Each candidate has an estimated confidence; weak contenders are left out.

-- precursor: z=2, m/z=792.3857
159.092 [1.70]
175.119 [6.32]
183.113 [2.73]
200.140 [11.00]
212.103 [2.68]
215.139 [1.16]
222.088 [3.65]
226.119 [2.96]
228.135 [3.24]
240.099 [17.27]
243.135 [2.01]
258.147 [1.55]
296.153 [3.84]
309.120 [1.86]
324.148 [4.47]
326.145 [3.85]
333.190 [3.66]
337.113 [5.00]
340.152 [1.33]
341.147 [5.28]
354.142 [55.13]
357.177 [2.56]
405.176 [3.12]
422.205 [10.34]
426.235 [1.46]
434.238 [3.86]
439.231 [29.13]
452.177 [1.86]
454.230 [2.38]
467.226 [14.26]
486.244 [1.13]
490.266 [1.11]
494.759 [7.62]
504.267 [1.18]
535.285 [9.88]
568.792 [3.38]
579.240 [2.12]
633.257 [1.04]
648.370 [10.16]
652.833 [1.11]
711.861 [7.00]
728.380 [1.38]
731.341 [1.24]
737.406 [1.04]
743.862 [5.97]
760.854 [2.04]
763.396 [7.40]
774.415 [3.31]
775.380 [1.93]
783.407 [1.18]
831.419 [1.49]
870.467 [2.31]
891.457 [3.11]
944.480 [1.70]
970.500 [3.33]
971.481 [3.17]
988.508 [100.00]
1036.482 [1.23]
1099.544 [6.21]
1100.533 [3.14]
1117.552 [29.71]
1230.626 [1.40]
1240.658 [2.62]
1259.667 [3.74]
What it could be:
1. [Gln->pyro-Glu]-QQNIEPQDITTGTR (confidence 0.99)
Modified residues: cyclisation to pyroglutamate on the N-terminus; Chemical formula: C65H106N20O26; Backbone bonds with an ion: 11 of 13; Taxon: Bombyx mori; Observed mass: 1582.757 Da
Matched peaks:
y1	175.12
int NI-CO	200.14
a2	212.10
int IT	215.14
b2-H2O	222.09
int PQ	226.12
int NI	228.14
b2	240.10
int IE	243.14
a3	326.15
y3	333.19
b3-NH3	337.11
int PQD	341.15
b3	354.14
int NIE	357.18
y4	434.24
a4	439.23
int NIEP	454.23
b4	467.23
y9-NH3++	486.24
y9++	494.76
y5	535.29
b5-NH3	579.24
y6	648.37
y7	763.40
y8	891.46
y9-H2O	970.50
y9-NH3	971.48
y9	988.51
y10-H2O	1099.54
y10-NH3	1100.53
y10	1117.55
y11	1230.63

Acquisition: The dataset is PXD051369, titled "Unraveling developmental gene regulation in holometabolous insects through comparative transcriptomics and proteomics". The sample was taken from Bombyx mori. Proteins were cut into peptides with trypsin. The instrument was Orbitrap Exploris 480, and the fragmentation method was HCD.